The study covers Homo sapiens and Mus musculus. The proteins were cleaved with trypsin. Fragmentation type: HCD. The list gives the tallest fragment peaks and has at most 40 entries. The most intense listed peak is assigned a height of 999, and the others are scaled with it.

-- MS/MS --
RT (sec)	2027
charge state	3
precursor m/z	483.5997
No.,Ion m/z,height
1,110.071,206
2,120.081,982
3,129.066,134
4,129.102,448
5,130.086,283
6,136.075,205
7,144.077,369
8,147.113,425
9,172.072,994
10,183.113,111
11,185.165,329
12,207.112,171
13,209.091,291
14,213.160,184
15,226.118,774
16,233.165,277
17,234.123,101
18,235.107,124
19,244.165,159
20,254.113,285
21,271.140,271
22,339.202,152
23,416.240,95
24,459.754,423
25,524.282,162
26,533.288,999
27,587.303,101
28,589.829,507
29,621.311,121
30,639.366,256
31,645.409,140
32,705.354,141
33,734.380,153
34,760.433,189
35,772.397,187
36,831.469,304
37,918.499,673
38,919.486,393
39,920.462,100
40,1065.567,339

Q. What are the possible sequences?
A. (+43.01)-QVLFSADDRVKK, probability 85%

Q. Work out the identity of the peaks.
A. 147.113 y1, 645.409 y5, 760.433 y6, 831.469 y7, 416.240 y7^2, 918.499 y8, 459.754 y8^2, 1065.567 y9, 533.288 y9^2, 589.829 y10^2, 639.366 y11^2, 172.072 b1, 271.140 b2, 129.102 y1-18, 130.086 y1-17, 524.282 y9-18^2, 254.113 b2-17, 144.077 a1, 185.165 internal VL-28, 207.112 internal FS-28, 213.160 internal VL, 235.107 internal FS, 120.081 Imm-F

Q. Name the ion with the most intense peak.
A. Peak m/z 533.288 -> y9^2: the last 9 residues (FSADDRVKK), charge 2+.

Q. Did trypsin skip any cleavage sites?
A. Yes; the enzyme missed 2, after R9 and K11.